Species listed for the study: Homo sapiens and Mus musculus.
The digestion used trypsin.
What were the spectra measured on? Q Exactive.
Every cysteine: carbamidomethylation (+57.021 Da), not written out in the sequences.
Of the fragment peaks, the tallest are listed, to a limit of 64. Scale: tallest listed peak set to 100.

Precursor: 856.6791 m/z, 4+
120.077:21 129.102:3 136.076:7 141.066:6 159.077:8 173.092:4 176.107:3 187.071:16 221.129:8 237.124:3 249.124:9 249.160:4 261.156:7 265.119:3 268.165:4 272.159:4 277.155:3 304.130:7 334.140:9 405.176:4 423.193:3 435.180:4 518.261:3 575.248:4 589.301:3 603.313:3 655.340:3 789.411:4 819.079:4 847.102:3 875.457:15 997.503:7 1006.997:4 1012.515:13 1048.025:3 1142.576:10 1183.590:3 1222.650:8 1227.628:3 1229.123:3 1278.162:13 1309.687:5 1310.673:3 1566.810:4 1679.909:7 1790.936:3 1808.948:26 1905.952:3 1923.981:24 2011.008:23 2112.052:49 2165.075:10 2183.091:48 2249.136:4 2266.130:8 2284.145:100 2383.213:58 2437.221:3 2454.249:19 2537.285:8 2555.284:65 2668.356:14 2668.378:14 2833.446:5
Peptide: GEFTGTYITAVTATSN[Deamidated]EIKESPLHGTQNTINK (very likely)
Chemical formula: C148H235N39O54
Precursor error: +0.9 ppm
Bonds covered: 19 of 31
Protein: Avidin (AVD, P02701)
Position in protein: 51-82
Organism: Gallus gallus
Order taken from the database: G1-E2, T4-Y7, K19-E20, P22-L23, G25-I30, N31-K32
Assignments: [(2284.145, "y21"), (2555.284, "y24"), (2383.213, "y22"), (2112.052, "y19"), (2183.091, "y20"), (1808.948, "y16"), (1923.981, "y17"), (2011.008, "y18"), (2454.249, "y23"), (187.071, "b2"), (875.457, "y8"), (2668.378, "y25"), (1012.515, "y9"), (1278.162, "y24^2+"), (1142.576, "y21^2+"), (2165.075, "y20-18"), (334.140, "b3"), (249.124, "int. FT"), (159.077, "a2"), (1222.650, "y11"), (2266.130, "y21-18"), (2537.285, "y24-18"), (221.129, "int. FT-28"), (136.076, "immonium Y"), (1679.909, "y15"), (997.503, "y18-17^2+"), (261.156, "y2"), (1309.687, "y12"), (1566.810, "y14"), (249.160, "int. YI-28"), (575.248, "b6-18"), (173.092, "int. TA"), (272.159, "int. TAV"), (1183.590, "y22-17^2+"), (655.340, "y12^2+"), (1048.025, "y19-17^2+"), (129.102, "y1-18"), (237.124, "int. TY-28"), (2437.221, "y23-17"), (1227.628, "y23^2+"), (1790.936, "y16-18"), (603.313, "y11-17^2+"), (1905.952, "y17-18"), (277.155, "int. YI"), (265.119, "int. TY")]